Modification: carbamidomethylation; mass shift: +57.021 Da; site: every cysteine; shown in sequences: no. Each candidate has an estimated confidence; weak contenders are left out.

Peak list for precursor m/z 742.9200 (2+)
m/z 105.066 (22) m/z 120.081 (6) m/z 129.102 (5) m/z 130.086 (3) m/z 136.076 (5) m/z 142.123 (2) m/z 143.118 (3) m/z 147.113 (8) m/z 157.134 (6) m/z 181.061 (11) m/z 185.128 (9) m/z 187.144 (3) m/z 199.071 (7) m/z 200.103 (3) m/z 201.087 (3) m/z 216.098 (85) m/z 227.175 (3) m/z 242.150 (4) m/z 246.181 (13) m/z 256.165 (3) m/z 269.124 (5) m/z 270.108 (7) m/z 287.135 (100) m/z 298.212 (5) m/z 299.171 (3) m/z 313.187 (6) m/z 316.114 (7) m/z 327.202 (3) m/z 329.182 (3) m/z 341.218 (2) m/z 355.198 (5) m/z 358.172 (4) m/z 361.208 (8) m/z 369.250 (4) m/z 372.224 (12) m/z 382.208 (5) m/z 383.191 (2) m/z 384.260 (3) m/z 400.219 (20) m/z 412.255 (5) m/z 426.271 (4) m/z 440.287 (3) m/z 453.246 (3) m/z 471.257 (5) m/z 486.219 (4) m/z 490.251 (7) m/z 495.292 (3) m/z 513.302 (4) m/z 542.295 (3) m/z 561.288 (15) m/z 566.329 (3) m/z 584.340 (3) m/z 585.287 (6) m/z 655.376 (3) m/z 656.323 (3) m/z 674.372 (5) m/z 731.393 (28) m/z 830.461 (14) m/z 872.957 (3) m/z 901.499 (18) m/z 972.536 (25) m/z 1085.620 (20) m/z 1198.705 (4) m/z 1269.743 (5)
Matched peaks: 287.135 b3 | 216.098 b2 | 731.393 y7 | 972.536 y10 | 1085.620 y11 | 400.219 b4 | 901.499 y9 | 561.288 y5 | 830.461 y8 | 246.181 y2 | 372.224 a4 | 185.128 int. AI | 147.113 y1 | 361.208 y3 | 199.071 b2-17 | 490.251 y4 | 316.114 int. AED | 270.108 b3-17 | 313.187 int. QAI | 157.134 int. AI-28 | 298.212 int. AIL | 674.372 y6 | 269.124 b3-18 | 382.208 b4-18 | 1269.743 y13 | 129.102 y1-18 | 1198.705 y12 | 242.150 int. AAV | 369.250 int. AILA | 513.302 b5 | 426.271 int. QAIL | 256.165 int. LAA | 130.086 y1-17 | 495.292 b5-18 | 299.171 int. AAVG | 584.340 b6 | 200.103 int. QA | 201.087 int. AE | 566.329 b6-18 | 227.175 int. IL | 655.376 b7 | 383.191 b4-17 | 341.218 int. AVGI
Ranked matches:
  SQAILAAVGIAEDVK (99%)
PTMs: none
Monoisotopic mass: 1483.8246 Da
Mass error: +0.6 ppm
Intensity explained: 83%
Protein's organism: Aliivibrio salmonicida
Observed mass: 1483.825 Da

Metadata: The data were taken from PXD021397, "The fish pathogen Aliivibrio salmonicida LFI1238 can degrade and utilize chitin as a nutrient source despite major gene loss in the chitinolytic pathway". The sample analysed here came from Aliivibrio salmonicida LFI1238. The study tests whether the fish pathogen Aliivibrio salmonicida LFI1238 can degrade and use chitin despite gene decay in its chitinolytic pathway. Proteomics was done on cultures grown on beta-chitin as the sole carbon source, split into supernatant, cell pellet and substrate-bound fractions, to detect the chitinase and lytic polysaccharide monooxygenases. Experimental condition: strain: LFI1238; medium: minimal medium with 1% beta-chitin as sole carbon source; time: mid-exponential phase. The proteins had been digested by trypsin. Mass spectrometer Q Exactive, fragmentation HCD.